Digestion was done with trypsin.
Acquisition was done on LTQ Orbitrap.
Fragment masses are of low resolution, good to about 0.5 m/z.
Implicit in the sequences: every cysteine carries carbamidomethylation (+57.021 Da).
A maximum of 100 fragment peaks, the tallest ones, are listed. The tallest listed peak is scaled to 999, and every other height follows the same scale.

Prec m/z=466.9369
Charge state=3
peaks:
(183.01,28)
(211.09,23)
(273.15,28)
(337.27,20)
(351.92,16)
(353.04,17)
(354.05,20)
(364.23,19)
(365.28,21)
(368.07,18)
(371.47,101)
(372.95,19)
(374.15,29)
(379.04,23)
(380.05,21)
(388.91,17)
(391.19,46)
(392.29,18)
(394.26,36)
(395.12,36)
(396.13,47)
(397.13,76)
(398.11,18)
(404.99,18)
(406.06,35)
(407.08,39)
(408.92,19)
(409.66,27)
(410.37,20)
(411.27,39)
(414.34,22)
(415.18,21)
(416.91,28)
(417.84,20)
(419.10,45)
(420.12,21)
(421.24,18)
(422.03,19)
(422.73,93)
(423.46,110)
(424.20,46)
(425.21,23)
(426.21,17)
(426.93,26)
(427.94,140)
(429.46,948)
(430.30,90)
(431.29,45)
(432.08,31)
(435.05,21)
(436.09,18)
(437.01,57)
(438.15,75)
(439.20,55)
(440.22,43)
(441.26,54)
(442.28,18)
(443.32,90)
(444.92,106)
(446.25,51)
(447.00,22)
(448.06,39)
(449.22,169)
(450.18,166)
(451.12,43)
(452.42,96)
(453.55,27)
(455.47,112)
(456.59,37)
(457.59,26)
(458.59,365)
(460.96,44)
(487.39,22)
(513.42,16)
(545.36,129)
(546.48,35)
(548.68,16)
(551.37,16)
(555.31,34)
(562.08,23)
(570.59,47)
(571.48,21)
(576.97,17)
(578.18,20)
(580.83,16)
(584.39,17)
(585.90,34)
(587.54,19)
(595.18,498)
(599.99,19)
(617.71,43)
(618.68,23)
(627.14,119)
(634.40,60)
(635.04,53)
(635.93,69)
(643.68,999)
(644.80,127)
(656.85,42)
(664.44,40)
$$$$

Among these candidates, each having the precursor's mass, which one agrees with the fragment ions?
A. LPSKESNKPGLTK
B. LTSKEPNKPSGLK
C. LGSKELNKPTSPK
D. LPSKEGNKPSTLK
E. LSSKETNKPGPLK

Option: D; peptide: LPSKEGNKPSTLK. Matched b and y ions: 12 for A, 7 for B, 8 for C, 16 for D and 9 for E.

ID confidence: very strong
Assigned peaks:
m/z 545.36: y5
m/z 422.73: y8^2
m/z 595.18: y11^2
m/z 643.68: y12^2
m/z 429.46: y12^3
m/z 211.09: b2
m/z 555.31: b5
m/z 427.94: b8^2
m/z 627.14: b12^2
m/z 546.48: y5 iso1